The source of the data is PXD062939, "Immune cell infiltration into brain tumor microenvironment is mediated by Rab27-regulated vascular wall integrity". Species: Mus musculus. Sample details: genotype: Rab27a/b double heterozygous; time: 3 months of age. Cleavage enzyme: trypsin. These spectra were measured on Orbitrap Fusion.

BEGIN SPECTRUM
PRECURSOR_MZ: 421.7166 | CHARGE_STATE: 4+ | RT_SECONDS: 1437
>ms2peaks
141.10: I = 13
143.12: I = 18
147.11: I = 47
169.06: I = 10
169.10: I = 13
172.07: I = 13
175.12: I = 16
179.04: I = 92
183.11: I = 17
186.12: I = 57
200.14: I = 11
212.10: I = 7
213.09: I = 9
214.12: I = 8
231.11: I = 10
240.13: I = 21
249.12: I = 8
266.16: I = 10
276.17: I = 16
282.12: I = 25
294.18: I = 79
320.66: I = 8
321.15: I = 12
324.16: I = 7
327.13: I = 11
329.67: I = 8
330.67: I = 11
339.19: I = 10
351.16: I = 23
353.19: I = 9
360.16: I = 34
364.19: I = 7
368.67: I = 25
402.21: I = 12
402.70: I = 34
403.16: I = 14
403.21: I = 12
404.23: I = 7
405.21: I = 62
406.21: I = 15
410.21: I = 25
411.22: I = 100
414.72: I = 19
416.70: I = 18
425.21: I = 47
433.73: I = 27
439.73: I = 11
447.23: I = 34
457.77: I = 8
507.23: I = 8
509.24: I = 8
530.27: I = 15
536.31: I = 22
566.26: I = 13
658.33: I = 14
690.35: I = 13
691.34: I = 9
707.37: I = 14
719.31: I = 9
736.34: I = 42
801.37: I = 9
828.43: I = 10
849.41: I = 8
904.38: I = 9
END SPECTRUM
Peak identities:
147.11: y1
294.18: y2
536.31: y4
707.37: y6
282.12: b3
410.21: b4
736.34: b7
368.67: b7++
849.41: b8
425.21: b8++
276.17: y2-H2O
405.21: y3-H2O
690.35: y6-NH3
719.31: b7-NH3
360.16: b7-NH3++
416.70: b8-NH3++
509.24: b10-NH3++
566.26: b11-NH3++
327.13: PDN internal
Rank 1: SGHKPDNIQGNLEFK, 0.99
Elemental formula: C73H114N22O24
Calculated monoisotopic mass: 1682.8376 Da
Mass error: -0.2 ppm
Matched intensity: 39%
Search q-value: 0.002
Protein match: ATP-dependent translocase ABCB1 (Abcb1a, P21447)
Organism: Mus musculus
Neutral mass: 1682.837 Da